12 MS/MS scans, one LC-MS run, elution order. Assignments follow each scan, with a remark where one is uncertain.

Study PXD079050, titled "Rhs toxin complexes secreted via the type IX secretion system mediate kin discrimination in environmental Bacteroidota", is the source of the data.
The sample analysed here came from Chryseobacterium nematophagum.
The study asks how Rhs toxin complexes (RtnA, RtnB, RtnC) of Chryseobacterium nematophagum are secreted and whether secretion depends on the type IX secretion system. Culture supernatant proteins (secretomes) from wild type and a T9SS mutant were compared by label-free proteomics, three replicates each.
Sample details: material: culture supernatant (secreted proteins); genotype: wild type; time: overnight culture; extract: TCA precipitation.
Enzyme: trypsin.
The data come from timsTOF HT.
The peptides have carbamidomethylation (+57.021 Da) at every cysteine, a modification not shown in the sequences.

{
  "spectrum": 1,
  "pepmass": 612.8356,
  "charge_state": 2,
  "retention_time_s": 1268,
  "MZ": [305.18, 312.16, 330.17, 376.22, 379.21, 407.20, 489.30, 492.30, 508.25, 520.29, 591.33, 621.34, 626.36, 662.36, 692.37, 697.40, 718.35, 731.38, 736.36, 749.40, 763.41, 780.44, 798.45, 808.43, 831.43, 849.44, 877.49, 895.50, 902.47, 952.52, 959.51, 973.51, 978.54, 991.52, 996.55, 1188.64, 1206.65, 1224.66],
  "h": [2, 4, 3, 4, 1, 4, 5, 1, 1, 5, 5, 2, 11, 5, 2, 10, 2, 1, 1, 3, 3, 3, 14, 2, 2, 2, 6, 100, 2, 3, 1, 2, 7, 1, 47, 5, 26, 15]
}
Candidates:
* EVTPTAHIAASK, 0.99
Interpreted peaks:
| m/z | ion |
|---|---|
| 305.18 | y3 |
| 312.16 | b3-18 |
| 330.17 | b3 |
| 376.22 | y4 |
| 407.20 | internal PTAH |
| 489.30 | y5 |
| 520.29 | internal PTAHI |
| 591.33 | internal PTAHIA |
| 626.36 | y6 |
| 697.40 | y7 |
| 718.35 | b7-18 |
| 736.36 | b7 |
| 780.44 | y8-18 |
| 798.45 | y8 |
| 831.43 | b8-18 |
| 849.44 | b8 |
| 877.49 | y9-18 |
| 895.50 | y9 |
| 902.47 | b9-18 |
| 973.51 | b10-18 |
| 978.54 | y10-18 |
| 991.52 | b10 |
| 996.55 | y10 |
| 1224.66 | precursor |

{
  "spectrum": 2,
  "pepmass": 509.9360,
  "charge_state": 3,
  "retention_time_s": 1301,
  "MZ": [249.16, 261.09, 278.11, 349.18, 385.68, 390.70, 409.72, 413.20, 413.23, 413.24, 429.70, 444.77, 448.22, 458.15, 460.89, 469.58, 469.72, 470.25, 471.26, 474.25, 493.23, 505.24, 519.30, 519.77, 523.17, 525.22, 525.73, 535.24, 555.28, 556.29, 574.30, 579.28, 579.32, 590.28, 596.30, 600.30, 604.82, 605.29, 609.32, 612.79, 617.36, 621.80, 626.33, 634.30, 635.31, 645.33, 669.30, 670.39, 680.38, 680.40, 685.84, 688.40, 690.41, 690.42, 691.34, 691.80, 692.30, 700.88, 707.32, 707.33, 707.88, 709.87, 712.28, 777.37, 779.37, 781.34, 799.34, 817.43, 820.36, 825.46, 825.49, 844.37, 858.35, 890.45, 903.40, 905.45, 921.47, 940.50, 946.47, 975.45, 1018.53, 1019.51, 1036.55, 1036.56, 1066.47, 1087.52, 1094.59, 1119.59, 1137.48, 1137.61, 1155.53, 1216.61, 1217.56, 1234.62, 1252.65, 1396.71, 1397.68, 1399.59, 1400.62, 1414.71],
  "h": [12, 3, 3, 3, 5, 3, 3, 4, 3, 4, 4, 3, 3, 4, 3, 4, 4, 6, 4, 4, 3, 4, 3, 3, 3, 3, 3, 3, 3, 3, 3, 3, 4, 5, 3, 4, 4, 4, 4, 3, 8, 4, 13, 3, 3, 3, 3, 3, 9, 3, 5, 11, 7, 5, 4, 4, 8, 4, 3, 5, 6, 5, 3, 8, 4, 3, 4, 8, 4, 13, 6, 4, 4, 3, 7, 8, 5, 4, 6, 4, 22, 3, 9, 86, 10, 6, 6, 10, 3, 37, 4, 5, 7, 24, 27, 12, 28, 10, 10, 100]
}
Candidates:
* IYNTPNHANATAIK, 0.99
Interpreted peaks:
| m/z | ion |
|---|---|
| 249.16 | a2 |
| 278.11 | internal YN |
| 413.23 | y8^2+ |
| 470.25 | y9^2+ |
| 590.28 | b11-18^2+ |
| 617.36 | y6 |
| 626.33 | y12^2+ |
| 670.39 | y7-18 |
| 688.40 | y7 |
| 691.34 | b13^2+ |
| 825.46 | y8 |
| 1018.53 | y10-18 |
| 1019.51 | y10-17 |
| 1036.55 | y10 |
| 1119.59 | y11-18 |
| 1137.61 | y11 |
| 1234.62 | y12-17 |
| 1396.71 | y13-18 |
| 1397.68 | y13-17 |
| 1414.71 | y13 |

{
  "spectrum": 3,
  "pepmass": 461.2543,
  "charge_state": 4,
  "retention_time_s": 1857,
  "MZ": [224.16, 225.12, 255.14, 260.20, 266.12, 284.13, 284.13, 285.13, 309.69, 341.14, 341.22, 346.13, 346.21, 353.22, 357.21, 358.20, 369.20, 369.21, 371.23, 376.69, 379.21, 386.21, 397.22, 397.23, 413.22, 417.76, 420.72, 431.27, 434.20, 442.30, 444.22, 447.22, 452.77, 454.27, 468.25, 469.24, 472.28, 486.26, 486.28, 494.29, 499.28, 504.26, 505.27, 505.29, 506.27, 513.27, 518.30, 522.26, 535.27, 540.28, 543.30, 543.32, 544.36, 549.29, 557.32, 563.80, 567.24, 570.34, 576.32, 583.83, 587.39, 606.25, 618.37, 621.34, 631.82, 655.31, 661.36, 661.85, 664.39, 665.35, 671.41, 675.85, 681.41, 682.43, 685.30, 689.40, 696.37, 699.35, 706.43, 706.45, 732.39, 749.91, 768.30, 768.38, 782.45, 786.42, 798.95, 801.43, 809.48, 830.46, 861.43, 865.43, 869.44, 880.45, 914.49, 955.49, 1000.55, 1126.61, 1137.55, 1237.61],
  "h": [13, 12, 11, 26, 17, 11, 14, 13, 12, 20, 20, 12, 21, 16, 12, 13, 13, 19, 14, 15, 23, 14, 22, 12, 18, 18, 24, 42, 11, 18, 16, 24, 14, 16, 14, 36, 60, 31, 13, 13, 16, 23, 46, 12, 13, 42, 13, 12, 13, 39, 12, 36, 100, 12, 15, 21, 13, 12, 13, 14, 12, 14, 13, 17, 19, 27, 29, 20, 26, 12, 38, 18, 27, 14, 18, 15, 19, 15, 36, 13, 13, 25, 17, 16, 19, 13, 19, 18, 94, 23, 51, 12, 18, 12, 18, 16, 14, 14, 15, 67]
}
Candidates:
* VFVKELDPNEKAPDIK, 0.90
Interpreted peaks:
| m/z | ion |
|---|---|
| 260.20 | y2 |
| 346.21 | b3 |
| 357.21 | y3-18 |
| 358.20 | y3-17 |
| 454.27 | y4-18 |
| 472.28 | y4 |
| 513.27 | b9-17^2+ |
| 543.32 | y5 |
| 563.80 | y10^2+ |
| 671.41 | y6 |
| 675.85 | y12-18^2+ |
| 782.45 | y7-18 |
| 914.49 | y8 |

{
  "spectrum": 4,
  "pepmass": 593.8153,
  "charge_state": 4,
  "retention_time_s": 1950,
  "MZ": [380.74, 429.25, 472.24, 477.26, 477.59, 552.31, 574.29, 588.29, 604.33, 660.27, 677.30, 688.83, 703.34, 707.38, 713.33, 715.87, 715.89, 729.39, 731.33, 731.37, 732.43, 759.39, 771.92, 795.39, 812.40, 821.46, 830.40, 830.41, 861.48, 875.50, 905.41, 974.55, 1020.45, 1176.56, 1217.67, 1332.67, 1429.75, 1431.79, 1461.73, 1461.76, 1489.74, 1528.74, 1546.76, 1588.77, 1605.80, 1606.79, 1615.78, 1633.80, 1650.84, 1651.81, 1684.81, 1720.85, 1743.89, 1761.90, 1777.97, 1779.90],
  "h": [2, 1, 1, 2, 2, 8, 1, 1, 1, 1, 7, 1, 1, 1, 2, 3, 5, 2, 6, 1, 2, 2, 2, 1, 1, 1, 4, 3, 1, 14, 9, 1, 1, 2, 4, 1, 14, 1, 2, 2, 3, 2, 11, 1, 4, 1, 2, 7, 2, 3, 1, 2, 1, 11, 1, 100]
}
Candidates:
* HYITSEVLPDDKIEKIEQSK, 0.90
Interpreted peaks:
| m/z | ion |
|---|---|
| 472.24 | b8^2+ |
| 477.26 | y12^3+ |
| 477.59 | y12^3+ iso1 |
| 604.33 | y5 |
| 703.34 | a6 |
| 713.33 | b6-18 |
| 731.33 | b6 |
| 732.43 | y6 |
| 771.92 | y13^2+ |
| 812.40 | b7-18 |
| 821.46 | y14^2+ |
| 830.41 | b7 |
| 861.48 | y7 |
| 974.55 | y8 |
| 1217.67 | y10 |
| 1429.75 | y12 |

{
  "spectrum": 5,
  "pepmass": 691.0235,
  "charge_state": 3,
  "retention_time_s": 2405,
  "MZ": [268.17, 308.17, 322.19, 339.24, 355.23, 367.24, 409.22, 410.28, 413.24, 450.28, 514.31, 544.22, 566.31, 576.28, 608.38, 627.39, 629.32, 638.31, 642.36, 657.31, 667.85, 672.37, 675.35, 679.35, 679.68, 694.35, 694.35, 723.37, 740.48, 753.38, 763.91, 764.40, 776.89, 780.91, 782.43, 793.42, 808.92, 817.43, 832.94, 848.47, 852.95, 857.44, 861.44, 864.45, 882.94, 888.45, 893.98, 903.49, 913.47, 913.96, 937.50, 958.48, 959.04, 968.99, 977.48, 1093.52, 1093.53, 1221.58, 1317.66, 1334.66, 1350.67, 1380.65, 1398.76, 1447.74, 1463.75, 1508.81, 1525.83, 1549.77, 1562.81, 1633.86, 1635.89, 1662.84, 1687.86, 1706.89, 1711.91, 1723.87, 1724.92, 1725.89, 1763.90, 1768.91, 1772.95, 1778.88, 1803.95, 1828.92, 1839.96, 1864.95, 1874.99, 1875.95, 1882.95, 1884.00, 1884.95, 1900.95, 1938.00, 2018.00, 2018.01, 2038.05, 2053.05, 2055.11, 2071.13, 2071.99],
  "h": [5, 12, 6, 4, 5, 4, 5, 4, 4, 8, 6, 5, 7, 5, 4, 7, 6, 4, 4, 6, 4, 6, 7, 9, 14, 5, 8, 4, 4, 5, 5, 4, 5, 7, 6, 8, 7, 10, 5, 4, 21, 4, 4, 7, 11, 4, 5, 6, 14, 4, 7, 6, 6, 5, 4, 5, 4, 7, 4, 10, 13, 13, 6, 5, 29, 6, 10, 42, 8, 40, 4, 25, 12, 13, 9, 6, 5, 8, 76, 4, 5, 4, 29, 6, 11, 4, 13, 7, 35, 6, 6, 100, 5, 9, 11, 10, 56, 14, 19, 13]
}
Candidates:
* GIHTLSQLATEEMEISRR, 0.90
Interpreted peaks:
| m/z | ion |
|---|---|
| 308.17 | b3 |
| 409.22 | b4 |
| 514.31 | y4-17 |
| 642.36 | y5-18 |
| 667.85 | y11^2+ |
| 723.37 | y12-17^2+ |
| 903.49 | b9-18 |
| 1221.58 | y10 |
| 1317.66 | y11-17 |
| 1334.66 | y11 |
| 1549.77 | y13 |
| 1662.84 | y14 |
| 1763.90 | y15 |
| 1882.95 | y16-18 |
| 1900.95 | y16 |

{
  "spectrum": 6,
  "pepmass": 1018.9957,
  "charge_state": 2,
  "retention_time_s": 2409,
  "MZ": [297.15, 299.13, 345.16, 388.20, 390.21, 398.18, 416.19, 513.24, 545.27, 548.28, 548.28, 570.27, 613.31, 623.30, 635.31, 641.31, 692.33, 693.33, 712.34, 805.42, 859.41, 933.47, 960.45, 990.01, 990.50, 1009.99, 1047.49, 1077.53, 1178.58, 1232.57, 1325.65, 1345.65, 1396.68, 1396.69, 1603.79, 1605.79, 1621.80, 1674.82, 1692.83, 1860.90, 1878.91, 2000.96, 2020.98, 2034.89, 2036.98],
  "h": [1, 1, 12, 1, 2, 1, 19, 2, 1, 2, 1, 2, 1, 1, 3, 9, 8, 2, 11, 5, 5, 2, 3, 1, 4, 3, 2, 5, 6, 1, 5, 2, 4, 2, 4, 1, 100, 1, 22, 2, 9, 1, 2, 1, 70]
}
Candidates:
* SAWAPGAAFTSGQIGSGTGTGR, 0.99
Interpreted peaks:
| m/z | ion |
|---|---|
| 297.15 | internal APGA |
| 345.16 | b3 |
| 388.20 | a4 |
| 390.21 | y4 |
| 398.18 | b4-18 |
| 416.19 | b4 |
| 513.24 | b5 |
| 545.27 | internal PGAAFT |
| 548.28 | y6 |
| 570.27 | b6 |
| 613.31 | a7 |
| 623.30 | b7-18 |
| 635.31 | y7 |
| 641.31 | b7 |
| 692.33 | y8 |
| 712.34 | b8 |
| 805.42 | y9 |
| 859.41 | b9 |
| 933.47 | y10 |
| 960.45 | b10 |
| 990.50 | y11 |
| 1009.99 | precursor-18^2+ |
| 1047.49 | b11 |
| 1077.53 | y12 |
| 1178.58 | y13 |
| 1232.57 | b13 |
| 1325.65 | y14 |
| 1345.65 | b14 |
| 1396.68 | y15 |
| 1603.79 | y18-18 |
| 1621.80 | y18 |
| 1674.82 | y19-18 |
| 1692.83 | y19 |
| 1860.90 | y20-18 |
| 1878.91 | y20 |
| 2036.98 | precursor |

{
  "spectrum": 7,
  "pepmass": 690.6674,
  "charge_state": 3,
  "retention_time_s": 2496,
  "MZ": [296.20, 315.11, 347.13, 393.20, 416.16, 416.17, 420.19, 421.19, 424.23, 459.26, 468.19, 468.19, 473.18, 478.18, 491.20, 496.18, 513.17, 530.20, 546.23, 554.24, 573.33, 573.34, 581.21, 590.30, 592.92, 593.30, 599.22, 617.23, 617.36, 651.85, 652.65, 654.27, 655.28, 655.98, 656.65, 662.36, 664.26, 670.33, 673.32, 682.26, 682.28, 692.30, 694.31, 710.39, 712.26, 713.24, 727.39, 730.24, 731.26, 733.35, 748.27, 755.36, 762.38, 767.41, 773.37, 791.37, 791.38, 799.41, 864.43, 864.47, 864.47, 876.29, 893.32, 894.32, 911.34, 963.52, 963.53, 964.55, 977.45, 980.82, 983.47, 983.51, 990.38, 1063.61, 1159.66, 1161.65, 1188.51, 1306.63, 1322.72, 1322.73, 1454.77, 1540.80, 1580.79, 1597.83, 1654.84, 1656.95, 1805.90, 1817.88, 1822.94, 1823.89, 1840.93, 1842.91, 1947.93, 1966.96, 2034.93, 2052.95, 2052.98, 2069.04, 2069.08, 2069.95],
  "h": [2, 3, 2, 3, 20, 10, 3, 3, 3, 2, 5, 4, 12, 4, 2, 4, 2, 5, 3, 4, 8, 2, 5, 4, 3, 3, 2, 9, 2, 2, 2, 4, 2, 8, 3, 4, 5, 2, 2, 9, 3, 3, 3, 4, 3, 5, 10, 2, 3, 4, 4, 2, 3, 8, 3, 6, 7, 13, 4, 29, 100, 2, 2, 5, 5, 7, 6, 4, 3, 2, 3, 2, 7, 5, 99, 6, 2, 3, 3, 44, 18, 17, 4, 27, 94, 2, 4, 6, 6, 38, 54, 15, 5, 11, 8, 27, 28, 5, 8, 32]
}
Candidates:
* NDWGGSMYPVVPGHEIVGR, 0.99
Interpreted peaks:
| m/z | ion |
|---|---|
| 296.20 | internal PVV |
| 416.16 | b3 |
| 459.26 | internal YPVV |
| 473.18 | b4 |
| 513.17 | b5-17 |
| 530.20 | b5 |
| 573.33 | y5 |
| 599.22 | b6-18 |
| 617.23 | b6 |
| 652.65 | y18^3+ |
| 710.39 | y6 |
| 727.39 | y13^2+ |
| 748.27 | b7 |
| 762.38 | y14-17^2+ |
| 767.41 | y7 |
| 799.41 | y15^2+ |
| 864.47 | y8 |
| 893.32 | b8-18 |
| 894.32 | b8-17 |
| 911.34 | b8 |
| 963.53 | y9 |
| 990.38 | b9-18 |
| 1159.66 | y11 |
| 1188.51 | b11-18 |
| 1322.72 | y12 |
| 1540.80 | y14 |
| 1580.79 | y15-17 |
| 1597.83 | y15 |
| 1654.84 | y16 |
| 1823.89 | y17-17 |
| 1840.93 | y17 |

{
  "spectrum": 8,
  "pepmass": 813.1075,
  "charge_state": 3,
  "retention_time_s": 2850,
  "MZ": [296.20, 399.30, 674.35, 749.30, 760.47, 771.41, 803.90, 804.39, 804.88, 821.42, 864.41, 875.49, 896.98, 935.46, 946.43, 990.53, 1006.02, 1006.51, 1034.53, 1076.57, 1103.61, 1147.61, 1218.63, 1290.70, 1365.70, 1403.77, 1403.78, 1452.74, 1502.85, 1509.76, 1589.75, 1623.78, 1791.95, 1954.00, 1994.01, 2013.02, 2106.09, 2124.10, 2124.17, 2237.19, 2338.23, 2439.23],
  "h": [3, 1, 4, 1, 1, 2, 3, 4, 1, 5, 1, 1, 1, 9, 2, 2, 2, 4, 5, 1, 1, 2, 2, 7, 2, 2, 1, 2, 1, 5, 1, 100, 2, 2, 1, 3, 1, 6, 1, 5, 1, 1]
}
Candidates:
* VTLIGYTGKEVEIVNFENGNIK, 0.90
Interpreted peaks:
| m/z | ion |
|---|---|
| 296.20 | b3-18 |
| 674.35 | y6 |
| 804.39 | y7-17 |
| 821.42 | y7 |
| 935.46 | y8 |
| 1006.02 | y18^2+ |
| 1034.53 | y9 |
| 1147.61 | y10 |
| 1290.70 | b12 |
| 1403.78 | b13 |
| 1502.85 | b14 |
| 1954.00 | y17 |
| 1994.01 | y18-17 |
| 2106.09 | y19-18 |
| 2124.10 | y19 |
| 2237.19 | y20 |
| 2338.23 | y21 |
Another precursor seems to contribute: NGSFDIDDRISLGSK (2+), giving y7 760.47, y8 875.49, y9 990.53, y10 1103.61, y11 1218.63, y12 1365.70, y13 1452.74, y14 1509.76

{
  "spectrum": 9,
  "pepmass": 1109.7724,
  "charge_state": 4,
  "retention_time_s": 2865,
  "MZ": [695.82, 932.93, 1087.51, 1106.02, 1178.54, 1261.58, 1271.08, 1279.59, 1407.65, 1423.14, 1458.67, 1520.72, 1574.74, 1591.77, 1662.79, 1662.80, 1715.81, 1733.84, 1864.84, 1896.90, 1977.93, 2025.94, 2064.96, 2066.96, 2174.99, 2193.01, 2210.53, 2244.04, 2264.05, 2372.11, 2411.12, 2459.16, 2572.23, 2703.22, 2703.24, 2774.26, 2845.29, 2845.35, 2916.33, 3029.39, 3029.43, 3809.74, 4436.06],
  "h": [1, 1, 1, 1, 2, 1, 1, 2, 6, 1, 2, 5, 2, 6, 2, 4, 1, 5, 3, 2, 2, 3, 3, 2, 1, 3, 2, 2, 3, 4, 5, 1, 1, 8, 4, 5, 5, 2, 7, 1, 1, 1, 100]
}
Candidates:
* RPNGYNQSNFTQIAAAYEFAQSIGDYSTNSPNHHGTPPQR, 0.90
Interpreted peaks:
| m/z | ion |
|---|---|
| 695.82 | b12-17^2+ |
| 932.93 | y17^2+ |
| 1178.54 | b10 |
| 1261.58 | b11-18 |
| 1279.59 | b11 |
| 1407.65 | b12 |
| 1423.14 | y26^2+ |
| 1458.67 | y27^2+ |
| 1520.72 | b13 |
| 1574.74 | b14-17 |
| 1591.77 | b14 |
| 1662.80 | b15 |
| 1715.81 | b16-18 |
| 1733.84 | b16 |
| 1864.84 | y17 |
| 1896.90 | b17 |
| 1977.93 | y18 |
| 2025.94 | b18 |
| 2064.96 | y19 |
| 2174.99 | y20-18 |
| 2193.01 | y20 |
| 2244.04 | b20 |
| 2264.05 | y21 |
| 2372.11 | b21 |
| 2411.12 | y22 |
| 2459.16 | b22 |
| 2572.23 | b23 |
| 2703.22 | y24 |
| 2774.26 | y25 |
| 2845.29 | y26 |
| 2916.33 | y27 |
| 3029.43 | y28 |
| 4436.06 | precursor |

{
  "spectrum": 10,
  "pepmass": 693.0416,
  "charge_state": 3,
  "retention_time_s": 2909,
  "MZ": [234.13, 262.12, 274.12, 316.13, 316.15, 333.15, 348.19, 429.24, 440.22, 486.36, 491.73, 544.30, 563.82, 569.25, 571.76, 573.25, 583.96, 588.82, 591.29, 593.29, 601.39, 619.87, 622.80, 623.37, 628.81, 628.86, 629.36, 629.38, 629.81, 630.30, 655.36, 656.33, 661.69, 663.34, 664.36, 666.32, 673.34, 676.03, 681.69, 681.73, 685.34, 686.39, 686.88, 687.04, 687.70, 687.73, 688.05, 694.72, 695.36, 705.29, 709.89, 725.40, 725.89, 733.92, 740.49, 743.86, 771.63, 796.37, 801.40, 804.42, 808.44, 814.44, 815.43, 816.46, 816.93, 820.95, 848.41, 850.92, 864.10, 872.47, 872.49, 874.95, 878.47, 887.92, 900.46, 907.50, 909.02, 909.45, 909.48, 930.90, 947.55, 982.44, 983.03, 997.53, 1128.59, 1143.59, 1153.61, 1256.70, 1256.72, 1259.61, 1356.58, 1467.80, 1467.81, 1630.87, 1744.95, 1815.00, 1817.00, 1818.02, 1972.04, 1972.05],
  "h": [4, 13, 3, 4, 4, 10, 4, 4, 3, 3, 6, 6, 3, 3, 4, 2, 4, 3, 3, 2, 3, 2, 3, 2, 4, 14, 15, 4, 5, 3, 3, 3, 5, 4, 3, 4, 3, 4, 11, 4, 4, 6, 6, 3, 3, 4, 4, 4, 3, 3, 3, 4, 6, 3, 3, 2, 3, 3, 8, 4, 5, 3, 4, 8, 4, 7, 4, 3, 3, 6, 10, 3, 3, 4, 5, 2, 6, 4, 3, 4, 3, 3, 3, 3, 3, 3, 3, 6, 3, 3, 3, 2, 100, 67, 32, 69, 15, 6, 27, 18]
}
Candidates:
* ISMLDKIYIHPRYNWK, 0.75
Interpreted peaks:
| m/z | ion |
|---|---|
| 687.04 | precursor-18^3+ |
| 695.36 | y10^2+ |
| 725.40 | b12-18^2+ |
| 725.89 | b12-17^2+ |
| 816.93 | y12^2+ |
| 1467.81 | b12 |
| 1630.87 | b13 |

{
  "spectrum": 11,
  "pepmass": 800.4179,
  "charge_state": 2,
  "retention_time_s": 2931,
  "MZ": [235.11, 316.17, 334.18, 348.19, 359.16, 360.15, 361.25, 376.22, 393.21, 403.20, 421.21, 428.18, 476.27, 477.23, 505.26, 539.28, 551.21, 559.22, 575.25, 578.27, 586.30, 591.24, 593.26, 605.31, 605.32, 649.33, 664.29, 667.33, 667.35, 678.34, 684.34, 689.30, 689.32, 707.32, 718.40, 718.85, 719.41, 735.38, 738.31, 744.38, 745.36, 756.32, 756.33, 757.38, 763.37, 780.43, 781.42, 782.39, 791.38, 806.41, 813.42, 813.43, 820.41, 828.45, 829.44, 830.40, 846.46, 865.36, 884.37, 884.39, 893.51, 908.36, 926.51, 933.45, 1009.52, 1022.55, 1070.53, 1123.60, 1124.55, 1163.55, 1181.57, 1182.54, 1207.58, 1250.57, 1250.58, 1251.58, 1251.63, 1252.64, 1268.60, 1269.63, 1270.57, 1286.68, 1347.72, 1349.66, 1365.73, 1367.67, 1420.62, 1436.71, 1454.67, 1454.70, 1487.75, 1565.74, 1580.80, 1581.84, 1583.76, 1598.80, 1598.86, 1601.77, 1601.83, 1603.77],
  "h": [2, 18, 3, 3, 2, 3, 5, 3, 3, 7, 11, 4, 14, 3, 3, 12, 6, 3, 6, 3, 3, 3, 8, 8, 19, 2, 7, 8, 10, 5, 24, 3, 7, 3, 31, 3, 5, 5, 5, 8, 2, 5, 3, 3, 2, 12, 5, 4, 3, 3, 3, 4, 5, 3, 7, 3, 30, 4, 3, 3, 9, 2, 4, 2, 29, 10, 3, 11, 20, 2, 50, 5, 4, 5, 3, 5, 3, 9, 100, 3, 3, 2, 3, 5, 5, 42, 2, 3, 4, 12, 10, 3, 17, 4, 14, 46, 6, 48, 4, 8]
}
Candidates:
* SFIETELLQYTQK, 0.90
Interpreted peaks:
| m/z | ion |
|---|---|
| 235.11 | b2 |
| 348.19 | b3 |
| 376.22 | y3 |
| 477.23 | b4 |
| 539.28 | y4 |
| 578.27 | b5 |
| 649.33 | y5-18 |
| 667.35 | y5 |
| 689.32 | b6-18 |
| 707.32 | b6 |
| 780.43 | y6 |
| 820.41 | b7 |
| 893.51 | y7 |
| 1022.55 | y8 |
| 1123.60 | y9 |
| 1207.58 | b10-17 |
| 1252.64 | y10 |
| 1347.72 | y11-18 |
| 1365.73 | y11 |
| 1436.71 | b12-17 |

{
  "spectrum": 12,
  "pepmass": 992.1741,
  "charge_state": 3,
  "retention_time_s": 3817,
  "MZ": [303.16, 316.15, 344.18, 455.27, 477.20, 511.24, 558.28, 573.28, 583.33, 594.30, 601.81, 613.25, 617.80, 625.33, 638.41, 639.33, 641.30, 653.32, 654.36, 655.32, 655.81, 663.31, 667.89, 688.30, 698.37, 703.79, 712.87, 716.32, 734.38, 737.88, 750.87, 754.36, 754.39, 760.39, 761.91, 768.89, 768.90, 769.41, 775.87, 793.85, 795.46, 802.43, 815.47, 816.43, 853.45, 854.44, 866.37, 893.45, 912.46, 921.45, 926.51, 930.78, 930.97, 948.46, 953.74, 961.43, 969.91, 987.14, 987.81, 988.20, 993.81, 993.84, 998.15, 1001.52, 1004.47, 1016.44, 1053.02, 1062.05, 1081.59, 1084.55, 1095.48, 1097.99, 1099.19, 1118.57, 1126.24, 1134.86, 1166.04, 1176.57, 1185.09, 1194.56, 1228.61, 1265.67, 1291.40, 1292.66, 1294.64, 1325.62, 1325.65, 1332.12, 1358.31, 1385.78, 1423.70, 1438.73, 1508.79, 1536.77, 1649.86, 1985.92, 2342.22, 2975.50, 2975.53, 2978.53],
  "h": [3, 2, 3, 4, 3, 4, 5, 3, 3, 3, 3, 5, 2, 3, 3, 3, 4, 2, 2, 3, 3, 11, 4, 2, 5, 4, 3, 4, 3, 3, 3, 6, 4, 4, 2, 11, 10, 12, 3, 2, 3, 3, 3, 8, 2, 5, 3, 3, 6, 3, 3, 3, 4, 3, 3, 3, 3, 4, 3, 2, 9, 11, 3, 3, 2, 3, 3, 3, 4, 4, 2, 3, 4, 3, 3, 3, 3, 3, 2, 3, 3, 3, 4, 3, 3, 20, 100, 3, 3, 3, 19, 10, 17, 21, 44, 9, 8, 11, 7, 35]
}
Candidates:
* IKSSTTDFVDISEIIPNNFVTYVTDR, 0.90
Interpreted peaks:
| m/z | ion |
|---|---|
| 303.16 | internal KSS |
| 316.15 | internal DIS |
| 653.32 | y5 |
| 754.36 | y6 |
| 760.39 | b14-17^2+ |
| 768.89 | b14^2+ |
| 816.43 | b15-18^2+ |
| 853.45 | y7 |
| 930.97 | b17^2+ |
| 1053.02 | b19-17^2+ |
| 1228.61 | y10 |
| 1292.66 | b23^2+ |
| 1294.64 | b12 |
| 1325.65 | y11 |
| 1423.70 | b13 |
| 1438.73 | y12 |
| 1508.79 | a14 |
| 1536.77 | b14 |
| 1649.86 | b15 |